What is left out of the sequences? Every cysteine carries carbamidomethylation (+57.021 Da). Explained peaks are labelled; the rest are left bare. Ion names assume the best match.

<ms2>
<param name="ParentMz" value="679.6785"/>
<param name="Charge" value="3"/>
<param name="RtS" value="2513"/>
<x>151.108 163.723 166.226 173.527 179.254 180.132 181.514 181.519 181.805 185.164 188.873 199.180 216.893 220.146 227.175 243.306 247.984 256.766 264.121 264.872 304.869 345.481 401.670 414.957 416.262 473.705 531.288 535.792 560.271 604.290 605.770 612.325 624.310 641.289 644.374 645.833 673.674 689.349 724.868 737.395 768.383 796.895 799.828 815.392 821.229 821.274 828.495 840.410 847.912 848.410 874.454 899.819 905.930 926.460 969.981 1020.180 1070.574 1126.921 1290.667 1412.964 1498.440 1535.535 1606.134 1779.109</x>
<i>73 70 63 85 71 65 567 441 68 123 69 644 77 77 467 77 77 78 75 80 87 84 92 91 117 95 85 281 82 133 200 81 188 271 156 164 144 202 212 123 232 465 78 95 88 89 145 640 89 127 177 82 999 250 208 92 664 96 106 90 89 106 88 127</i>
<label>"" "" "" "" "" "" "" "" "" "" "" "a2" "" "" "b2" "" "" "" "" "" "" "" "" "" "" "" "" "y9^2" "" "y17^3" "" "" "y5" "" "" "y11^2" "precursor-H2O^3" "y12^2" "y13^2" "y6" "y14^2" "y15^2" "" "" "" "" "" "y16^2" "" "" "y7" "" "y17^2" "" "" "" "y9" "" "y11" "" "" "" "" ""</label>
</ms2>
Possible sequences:
1. LIMSGSASGYPVHISQYAR	99%
PTMs: none; Chemical formula: C90H141N25O27S; Calculated monoisotopic mass: 2036.0149 Da; Error: -0.6 ppm; Intensity explained: 51%; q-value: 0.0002; Protein's organism: Chlamydomonas reinhardtii; Measured neutral mass: 2036.014 Da; Stretches of unproven order: G9-Y10, P11-V12, S15-R19
Likely also present: VSIEDRDEHEAILDLAGR (3+, m/z 680.01): 416.26 [y4], 531.29 [y5], 644.37 [y6], 815.39 [b7], 828.50 [y8]

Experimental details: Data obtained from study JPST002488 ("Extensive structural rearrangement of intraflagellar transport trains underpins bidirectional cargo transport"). The sample was obtained from Chlamydomonas reinhardtii. Proteolysis: trypsin. Instrument | Orbitrap Eclipse.